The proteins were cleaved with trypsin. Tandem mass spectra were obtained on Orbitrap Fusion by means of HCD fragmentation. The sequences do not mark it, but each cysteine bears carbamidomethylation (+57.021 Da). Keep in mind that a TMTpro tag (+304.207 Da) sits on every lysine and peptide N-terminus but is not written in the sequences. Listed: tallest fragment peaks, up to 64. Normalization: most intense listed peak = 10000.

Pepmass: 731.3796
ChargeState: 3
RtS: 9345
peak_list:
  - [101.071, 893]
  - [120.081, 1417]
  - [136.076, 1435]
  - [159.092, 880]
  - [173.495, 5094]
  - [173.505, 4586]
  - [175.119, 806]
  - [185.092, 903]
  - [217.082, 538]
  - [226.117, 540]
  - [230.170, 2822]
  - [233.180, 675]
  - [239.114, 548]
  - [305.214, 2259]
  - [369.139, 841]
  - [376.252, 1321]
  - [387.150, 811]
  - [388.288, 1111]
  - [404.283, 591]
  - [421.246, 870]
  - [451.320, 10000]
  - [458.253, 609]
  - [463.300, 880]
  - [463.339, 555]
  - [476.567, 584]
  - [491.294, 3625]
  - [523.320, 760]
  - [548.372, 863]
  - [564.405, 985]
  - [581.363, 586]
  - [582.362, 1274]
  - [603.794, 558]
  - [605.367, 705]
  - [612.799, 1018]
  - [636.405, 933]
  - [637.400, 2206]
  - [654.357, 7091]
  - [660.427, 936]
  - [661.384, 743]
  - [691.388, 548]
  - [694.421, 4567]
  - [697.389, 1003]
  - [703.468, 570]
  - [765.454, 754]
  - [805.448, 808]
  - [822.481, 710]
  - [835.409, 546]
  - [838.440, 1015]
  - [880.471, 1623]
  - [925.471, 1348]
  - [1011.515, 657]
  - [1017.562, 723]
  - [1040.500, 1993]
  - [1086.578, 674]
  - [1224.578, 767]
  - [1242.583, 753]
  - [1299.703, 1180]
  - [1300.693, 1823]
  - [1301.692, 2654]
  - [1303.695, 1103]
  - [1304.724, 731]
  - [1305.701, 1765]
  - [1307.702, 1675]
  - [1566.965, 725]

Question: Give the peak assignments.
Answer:
451.32	y1 +K
637.40	y2 +W
694.42	y3 +G
822.48	y4 +Q
491.29	b1 +W
654.36	b2 +Y
838.44	b4 +PS
925.47	b5 +S
1040.50	b6 +D
805.45	y4-17
1224.58	b8-18
463.30	a1
185.09	int. PS
217.08	int. DT
387.15	int. PSSD
101.07	imm(Q)
136.08	imm(Y)
159.09	imm(W)
305.21	intact tag

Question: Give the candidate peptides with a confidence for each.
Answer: WYPSSDTTQQGWK (99%)

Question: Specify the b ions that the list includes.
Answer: b1, b2, b4, b5 and b6.